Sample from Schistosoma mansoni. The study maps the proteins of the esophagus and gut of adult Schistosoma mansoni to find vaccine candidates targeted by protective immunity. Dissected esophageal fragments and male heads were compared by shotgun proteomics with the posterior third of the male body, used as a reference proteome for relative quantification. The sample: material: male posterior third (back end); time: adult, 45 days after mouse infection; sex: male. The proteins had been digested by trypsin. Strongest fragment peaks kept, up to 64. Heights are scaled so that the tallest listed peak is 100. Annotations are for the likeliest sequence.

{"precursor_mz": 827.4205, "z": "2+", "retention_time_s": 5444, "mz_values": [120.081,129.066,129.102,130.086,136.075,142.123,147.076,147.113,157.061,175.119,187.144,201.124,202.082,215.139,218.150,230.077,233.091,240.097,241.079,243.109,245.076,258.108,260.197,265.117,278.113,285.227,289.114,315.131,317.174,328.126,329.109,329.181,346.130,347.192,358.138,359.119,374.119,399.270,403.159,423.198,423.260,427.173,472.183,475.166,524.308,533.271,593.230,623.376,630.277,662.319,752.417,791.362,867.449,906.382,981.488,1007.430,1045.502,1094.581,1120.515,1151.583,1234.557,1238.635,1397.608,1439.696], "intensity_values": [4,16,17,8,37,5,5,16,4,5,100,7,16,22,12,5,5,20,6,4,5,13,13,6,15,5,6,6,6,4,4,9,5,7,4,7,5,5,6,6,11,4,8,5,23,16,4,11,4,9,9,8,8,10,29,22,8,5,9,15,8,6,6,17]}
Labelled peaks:
y1-H2O: 129.102
y1-NH3: 130.086
immonium Y: 136.075
y1: 147.113
a2: 187.144
int IS: 201.124
int SN: 202.082
b2: 215.139
int ND: 230.077
int DE: 245.076
y2: 260.197
int TY: 265.117
int SNS: 289.114
int NDE: 359.119
y3: 423.260
y4: 524.308
y5: 623.376
y6: 752.417
y7: 867.449
y8: 981.488
y9: 1094.581
y10: 1151.583
y11: 1238.635
y13: 1439.696
Assignment: TISNSGINDEVTYLK (prob. 99%)
Modified residues: none
Calculated monoisotopic mass: 1652.8257 Da
Precursor mass error: +0.4 ppm
Intensity explained: 56%
Cleavages seen: 12 of 14
Species: Schistosoma mansoni
Apparently also in the isolation window: EQYNLTDEEWEAK [z=2] - y2 218.150, b2 258.108, y3 347.192, y4 533.271, y7 906.382, y8 1007.430, y9 1120.515, y10 1234.557